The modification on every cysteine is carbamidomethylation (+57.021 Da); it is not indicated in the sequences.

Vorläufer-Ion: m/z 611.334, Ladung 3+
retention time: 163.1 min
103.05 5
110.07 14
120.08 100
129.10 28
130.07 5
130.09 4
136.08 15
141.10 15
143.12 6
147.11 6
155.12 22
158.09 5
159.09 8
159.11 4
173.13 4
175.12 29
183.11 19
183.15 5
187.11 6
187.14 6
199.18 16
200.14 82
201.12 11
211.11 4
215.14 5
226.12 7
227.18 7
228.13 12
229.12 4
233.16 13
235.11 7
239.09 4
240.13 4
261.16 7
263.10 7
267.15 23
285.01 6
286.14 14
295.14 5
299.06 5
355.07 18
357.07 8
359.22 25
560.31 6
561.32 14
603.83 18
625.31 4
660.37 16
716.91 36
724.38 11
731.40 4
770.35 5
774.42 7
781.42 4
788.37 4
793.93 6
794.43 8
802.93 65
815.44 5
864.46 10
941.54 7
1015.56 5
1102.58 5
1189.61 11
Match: NIGDLLSSSIDRTATLR [99%]
Modified residues: none | Intensity explained: 51% | Source protein: Inhibitor of nuclear factor kappa-B kinase-interacting protein (IKBIP, Q70UQ0) | Precursor neutral mass: 1830.980 Da | Residues whose order the peaks leave open: N1-I2, S8-D11, R12-L16
Annotation:
103.05 5 [?]
110.07 14 [?]
120.08 100 [?]
129.10 28 [?]
130.07 5 [?]
130.09 4 [?]
136.08 15 [?]
141.10 15 [?]
143.12 6 [?]
147.11 6 [?]
155.12 22 [?]
158.09 5 [y1-NH3+]
159.09 8 [?]
159.11 4 [?]
173.13 4 [internal LS-CO]
175.12 29 [y1+]
183.11 19 [internal LS-H2O]
183.15 5 [?]
187.11 6 [?]
187.14 6 [internal TL-CO]
199.18 16 [internal LL-CO]
200.14 82 [a2+]
201.12 11 [internal LS]
211.11 4 [b2-NH3+]
215.14 5 [internal TL]
226.12 7 [?]
227.18 7 [internal LL]
228.13 12 [b2+]
229.12 4 [internal DL]
233.16 13 [?]
235.11 7 [?]
239.09 4 [?]
240.13 4 [?]
261.16 7 [?]
263.10 7 [?]
267.15 23 [?]
285.01 6 [?]
286.14 14 [internal IGD]
295.14 5 [?]
299.06 5 [?]
355.07 18 [?]
357.07 8 [?]
359.22 25 [y6++]
560.31 6 [y10++]
561.32 14 [?]
603.83 18 [y11++]
625.31 4 [?]
660.37 16 [y12++]
716.91 36 [y13++]
724.38 11 [?]
731.40 4 [?]
770.35 5 [?]
774.42 7 [y14++]
781.42 4 [?]
788.37 4 [?]
793.93 6 [y15-H2O++]
794.43 8 [y15-NH3++]
802.93 65 [y15++]
815.44 5 [y7-NH3+]
864.46 10 [?]
941.54 7 [?]
1015.56 5 [y9-NH3+]
1102.58 5 [y10-NH3+]
1189.61 11 [y11-NH3+]

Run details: Material from Homo sapiens was analysed. Proteins were digested with trypsin. Peptide fragmentation: HCD.